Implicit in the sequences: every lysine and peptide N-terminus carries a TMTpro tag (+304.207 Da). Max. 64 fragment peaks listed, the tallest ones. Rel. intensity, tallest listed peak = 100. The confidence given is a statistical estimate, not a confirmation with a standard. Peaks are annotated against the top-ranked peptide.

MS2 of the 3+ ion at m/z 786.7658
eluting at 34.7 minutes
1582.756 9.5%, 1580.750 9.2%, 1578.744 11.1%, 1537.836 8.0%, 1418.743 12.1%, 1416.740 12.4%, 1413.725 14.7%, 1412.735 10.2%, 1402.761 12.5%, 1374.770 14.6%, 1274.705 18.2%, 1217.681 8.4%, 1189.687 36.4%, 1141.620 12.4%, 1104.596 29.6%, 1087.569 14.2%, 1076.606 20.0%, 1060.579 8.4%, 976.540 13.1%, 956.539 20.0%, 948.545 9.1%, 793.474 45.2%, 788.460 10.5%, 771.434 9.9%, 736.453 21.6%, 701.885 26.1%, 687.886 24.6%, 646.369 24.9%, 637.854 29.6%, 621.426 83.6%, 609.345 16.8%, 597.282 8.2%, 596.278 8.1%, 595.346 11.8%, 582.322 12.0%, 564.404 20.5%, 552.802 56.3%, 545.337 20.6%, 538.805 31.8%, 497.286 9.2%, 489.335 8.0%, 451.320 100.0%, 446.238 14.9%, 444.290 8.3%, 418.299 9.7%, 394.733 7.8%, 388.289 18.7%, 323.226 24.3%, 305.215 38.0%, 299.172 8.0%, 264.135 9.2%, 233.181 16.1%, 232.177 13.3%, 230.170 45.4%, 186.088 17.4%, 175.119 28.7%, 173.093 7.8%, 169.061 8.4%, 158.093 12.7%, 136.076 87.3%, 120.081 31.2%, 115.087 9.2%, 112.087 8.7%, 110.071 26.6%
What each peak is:
112.087 → imm R-NH3
136.076 → imm Y
158.093 → int GQ-CO
186.088 → int GQ
299.172 → int QIG
305.215 → tag ion
394.733 → b4++
451.320 → y1
545.337 → b2-NH3
552.802 → b7++
564.404 → y2
609.345 → b8++
621.426 → y3
637.854 → b9++
701.885 → b10++
736.453 → y4
771.434 → b4-NH3
788.460 → b4
793.474 → y5
948.545 → a6
956.539 → y6
976.540 → b6
1076.606 → a7
1087.569 → b7-NH3
1104.596 → b7
1141.620 → y8
1189.687 → a8
1217.681 → b8
1274.705 → b9
1374.770 → a10
1402.761 → b10
Rank 1: RTPESTQIGQYGN[Deamidated]GLK (99%)
Elemental formula: C90[13C]14H170N24[15N]4O33; Monoisotopic mass: 2357.2836 Da; Precursor error: -3.4 ppm; Share of listed intensity explained: 62%

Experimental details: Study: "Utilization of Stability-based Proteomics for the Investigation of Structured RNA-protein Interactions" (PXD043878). The sample analysed here came from Homo sapiens. Sample conditions: strain: LNCaP; material: nuclear lysate. Protease: trypsin. The mass spectrometer used was Orbitrap Exploris 480, with HCD as the fragmentation method.